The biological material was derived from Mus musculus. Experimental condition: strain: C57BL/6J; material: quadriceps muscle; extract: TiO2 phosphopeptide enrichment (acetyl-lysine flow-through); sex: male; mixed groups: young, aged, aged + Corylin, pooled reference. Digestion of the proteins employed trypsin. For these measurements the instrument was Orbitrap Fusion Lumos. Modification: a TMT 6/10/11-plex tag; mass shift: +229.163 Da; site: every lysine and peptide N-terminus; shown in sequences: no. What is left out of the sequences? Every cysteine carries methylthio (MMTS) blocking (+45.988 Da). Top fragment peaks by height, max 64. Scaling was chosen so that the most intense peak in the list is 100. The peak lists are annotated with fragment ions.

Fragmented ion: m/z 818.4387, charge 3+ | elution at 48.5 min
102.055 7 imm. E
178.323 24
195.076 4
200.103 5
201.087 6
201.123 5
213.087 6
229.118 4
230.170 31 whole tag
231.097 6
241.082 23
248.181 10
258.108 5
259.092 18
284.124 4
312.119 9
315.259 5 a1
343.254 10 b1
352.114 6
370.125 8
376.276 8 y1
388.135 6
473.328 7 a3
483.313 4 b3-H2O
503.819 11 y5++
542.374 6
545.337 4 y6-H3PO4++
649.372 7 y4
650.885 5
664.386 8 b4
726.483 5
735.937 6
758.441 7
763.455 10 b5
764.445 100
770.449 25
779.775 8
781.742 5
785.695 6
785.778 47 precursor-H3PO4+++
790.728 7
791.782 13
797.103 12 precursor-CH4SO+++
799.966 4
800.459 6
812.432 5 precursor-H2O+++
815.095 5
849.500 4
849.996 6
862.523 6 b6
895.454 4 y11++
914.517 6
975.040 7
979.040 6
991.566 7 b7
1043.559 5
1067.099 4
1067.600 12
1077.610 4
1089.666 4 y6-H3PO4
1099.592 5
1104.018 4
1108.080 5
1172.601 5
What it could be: {"ITGYVVEM[Oxidation]QT[Phospho]KGSEK": "98%"}
Modified residues: oxidation on M8 and phosphorylation on T10
Formula: C96[13C]12H181N21[15N]3O35PS
Error: +2.0 ppm
Matched intensity: 32%
Cleavages seen: 8 of 14
Species: Mus musculus
Stretches of unproven order: T2-Y4, M8-T10, G12-E14